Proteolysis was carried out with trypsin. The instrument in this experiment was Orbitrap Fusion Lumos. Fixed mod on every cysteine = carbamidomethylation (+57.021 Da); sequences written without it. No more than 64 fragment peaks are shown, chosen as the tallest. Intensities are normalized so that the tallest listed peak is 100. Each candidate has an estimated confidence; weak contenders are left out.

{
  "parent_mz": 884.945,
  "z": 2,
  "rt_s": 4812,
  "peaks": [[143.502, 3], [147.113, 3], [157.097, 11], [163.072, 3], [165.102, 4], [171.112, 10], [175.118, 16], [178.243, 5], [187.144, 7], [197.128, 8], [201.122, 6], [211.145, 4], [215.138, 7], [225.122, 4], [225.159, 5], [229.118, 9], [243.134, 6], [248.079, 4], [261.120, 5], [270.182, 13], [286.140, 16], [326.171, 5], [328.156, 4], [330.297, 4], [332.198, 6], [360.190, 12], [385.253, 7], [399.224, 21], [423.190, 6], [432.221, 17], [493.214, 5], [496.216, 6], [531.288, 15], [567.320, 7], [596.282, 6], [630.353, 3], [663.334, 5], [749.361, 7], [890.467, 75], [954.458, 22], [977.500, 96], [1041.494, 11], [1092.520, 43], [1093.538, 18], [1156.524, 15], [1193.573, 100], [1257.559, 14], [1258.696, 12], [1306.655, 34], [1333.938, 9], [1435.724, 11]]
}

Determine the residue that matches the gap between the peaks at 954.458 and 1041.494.
Here the gap is 87.036, a match for serine (S) with its residue mass of 87.032.

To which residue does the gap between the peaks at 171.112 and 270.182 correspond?
The interval measures 99.070 and matches valine (V), residue mass 99.068.

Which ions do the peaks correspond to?
175.118 is y(1); 496.216 is y(4); 954.458 is y(8); 1041.494 is y(9); 1156.524 is y(10); 1257.559 is y(11); 171.112 is b(2); 270.182 is b(3); 399.224 is b(4); 531.288 is y(5)-CH4SO; 630.353 is y(6)-CH4SO; 890.467 is y(8)-CH4SO; 977.500 is y(9)-CH4SO; 1092.520 is y(10)-CH4SO; 1193.573 is y(11)-CH4SO; 1306.655 is y(12)-CH4SO

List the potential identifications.
LGVELTDSPYVVSSM(+15.99)R (confidence 0.99)

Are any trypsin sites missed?
None present.

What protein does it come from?
Phosphoenolpyruvate carboxykinase [GTP] (g.30617, A0A1B6EVH1, Cuerna arida), residues 53 to 68; number of other genes with the same peptide: 1.

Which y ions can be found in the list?
y1, y4, y8, y9, y10 and y11.

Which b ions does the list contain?
b2, b3 and b4.